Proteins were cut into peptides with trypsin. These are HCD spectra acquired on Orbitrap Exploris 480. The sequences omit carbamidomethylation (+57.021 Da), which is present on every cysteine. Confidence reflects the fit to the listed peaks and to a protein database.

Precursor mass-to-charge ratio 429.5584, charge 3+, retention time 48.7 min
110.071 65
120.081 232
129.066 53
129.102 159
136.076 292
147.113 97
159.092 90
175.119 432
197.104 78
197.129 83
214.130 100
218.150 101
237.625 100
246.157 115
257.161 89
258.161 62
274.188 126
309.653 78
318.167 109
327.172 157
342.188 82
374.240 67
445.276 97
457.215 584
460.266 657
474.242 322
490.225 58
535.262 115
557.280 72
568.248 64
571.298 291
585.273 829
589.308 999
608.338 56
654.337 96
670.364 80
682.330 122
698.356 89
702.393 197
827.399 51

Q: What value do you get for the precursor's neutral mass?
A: By the relation M = (m/z − 1.00728) × 3, M is 1285.653 Da.

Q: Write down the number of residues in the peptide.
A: The peptide is 10 residues long.

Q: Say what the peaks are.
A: 175.119 -> y1 +R; 274.188 -> y2 +V; 460.266 -> y3 +W; 589.308 -> y4 +E; 702.393 -> y5 +I; 214.130 -> b2 +GR; 342.188 -> b3 +Q; 457.215 -> b4 +D; 585.273 -> b5 +Q; 698.356 -> b6 +I; 827.399 -> b7 +E; 257.161 -> y2-NH3; 571.298 -> y4-H2O; 197.104 -> b2-NH3; 568.248 -> b5-NH3; 557.280 -> a5; 670.364 -> a6; 159.092 -> imm(W)

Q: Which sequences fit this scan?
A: GRQDQIEWVR
Match confidence: 99%
Could also be: none in contention

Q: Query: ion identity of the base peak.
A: The peak at m/z 589.308 belongs to y4, i.e. the last 4 residues (EWVR), charge 1+.

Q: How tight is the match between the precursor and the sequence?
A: Since the calculated m/z is 429.5582, the error works out to +0.5 ppm.